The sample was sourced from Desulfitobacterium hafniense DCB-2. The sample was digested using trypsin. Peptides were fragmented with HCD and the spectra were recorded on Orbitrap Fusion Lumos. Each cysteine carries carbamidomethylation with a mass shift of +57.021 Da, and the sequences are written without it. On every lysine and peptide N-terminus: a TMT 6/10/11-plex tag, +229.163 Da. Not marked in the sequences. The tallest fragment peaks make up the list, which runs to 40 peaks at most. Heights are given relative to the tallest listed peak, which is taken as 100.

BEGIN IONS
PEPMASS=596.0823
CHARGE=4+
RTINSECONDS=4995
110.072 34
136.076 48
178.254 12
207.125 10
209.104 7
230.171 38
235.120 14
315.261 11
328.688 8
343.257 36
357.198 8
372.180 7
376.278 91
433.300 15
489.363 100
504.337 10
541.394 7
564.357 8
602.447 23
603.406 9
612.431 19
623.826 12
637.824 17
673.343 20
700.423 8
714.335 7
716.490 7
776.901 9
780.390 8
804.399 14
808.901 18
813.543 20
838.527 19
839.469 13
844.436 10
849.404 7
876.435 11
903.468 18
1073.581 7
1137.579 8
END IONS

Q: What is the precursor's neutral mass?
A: With 1.00728 as the proton mass, (m/z − 1.00728) × 4 = 2380.300 Da.

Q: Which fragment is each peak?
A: imm. H 110.07 | imm. Y 136.08 | internal PH-CO 207.13 | internal HA 209.10 | cleaved tag 230.17 | internal PH 235.12 | a1 315.26 | b1 343.26 | internal PHH 372.18 | y1 376.28 | y2 489.36 | y3 602.45 | b9++ 637.82 | b10++ 673.34 | b12++ 780.39 | b5 804.40 | b13++ 808.90 | b6-CH4SO 839.47 | b6 903.47 | b8-CH4SO 1073.58 | b8 1137.58

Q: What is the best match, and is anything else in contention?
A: IPM[Oxidation]CGVPHHAVDGYLLK
Confidence in the match: confident